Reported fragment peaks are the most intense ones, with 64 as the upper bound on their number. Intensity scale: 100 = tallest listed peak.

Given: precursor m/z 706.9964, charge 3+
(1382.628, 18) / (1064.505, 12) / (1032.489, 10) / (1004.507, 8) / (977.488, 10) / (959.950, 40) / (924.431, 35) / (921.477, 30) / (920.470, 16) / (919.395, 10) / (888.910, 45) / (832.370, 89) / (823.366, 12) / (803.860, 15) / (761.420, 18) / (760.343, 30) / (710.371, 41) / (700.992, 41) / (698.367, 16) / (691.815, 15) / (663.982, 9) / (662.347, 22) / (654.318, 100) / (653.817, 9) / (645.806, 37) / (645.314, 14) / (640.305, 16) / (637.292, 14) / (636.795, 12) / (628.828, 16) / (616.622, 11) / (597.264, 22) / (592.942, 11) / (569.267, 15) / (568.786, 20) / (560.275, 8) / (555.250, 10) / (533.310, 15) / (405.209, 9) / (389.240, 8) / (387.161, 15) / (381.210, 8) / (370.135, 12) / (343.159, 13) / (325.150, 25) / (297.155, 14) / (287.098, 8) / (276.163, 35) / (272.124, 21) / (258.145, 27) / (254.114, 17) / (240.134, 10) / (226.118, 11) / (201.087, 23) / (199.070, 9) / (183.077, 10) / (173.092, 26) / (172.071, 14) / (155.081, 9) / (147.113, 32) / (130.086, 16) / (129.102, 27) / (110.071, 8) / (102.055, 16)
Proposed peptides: {"EAAALGSHGSC(+71.04)SSEVEKETR": "70%"}
Measured neutral mass: 2117.967 Da
Fragment ions: 102.055: a1; 110.071: imm(H); 173.092: a2; 183.077: b2-H2O; 201.087: b2; 240.134: int. EK-H2O; 254.114: b3-H2O; 258.145: int. EK; 272.124: b3; 276.163: y2; 325.150: b4-H2O; 343.159: b4; 381.210: y6²⁺; 405.209: y3; 533.310: y4; 616.622: y17³⁺; 640.305: y18³⁺; 645.314: y5-NH3; 662.347: y5; 663.982: y19³⁺; 691.815: y12²⁺; 700.992: prec-H2O³⁺; 760.343: y13²⁺; 761.420: y6; 803.860: y14²⁺; 823.366: y15-H2O²⁺; 832.370: y15²⁺; 888.910: y16²⁺; 924.431: y17²⁺; 959.950: y18²⁺; 977.488: y8; 1382.628: y12

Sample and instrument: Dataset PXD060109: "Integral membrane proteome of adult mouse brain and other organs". The sample material stems from Mus musculus. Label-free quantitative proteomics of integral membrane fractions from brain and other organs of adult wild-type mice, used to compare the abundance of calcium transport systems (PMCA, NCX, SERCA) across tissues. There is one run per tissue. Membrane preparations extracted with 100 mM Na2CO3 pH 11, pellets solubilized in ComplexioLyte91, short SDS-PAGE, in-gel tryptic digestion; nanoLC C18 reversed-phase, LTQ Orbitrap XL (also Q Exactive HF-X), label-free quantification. Digestion protease: trypsin.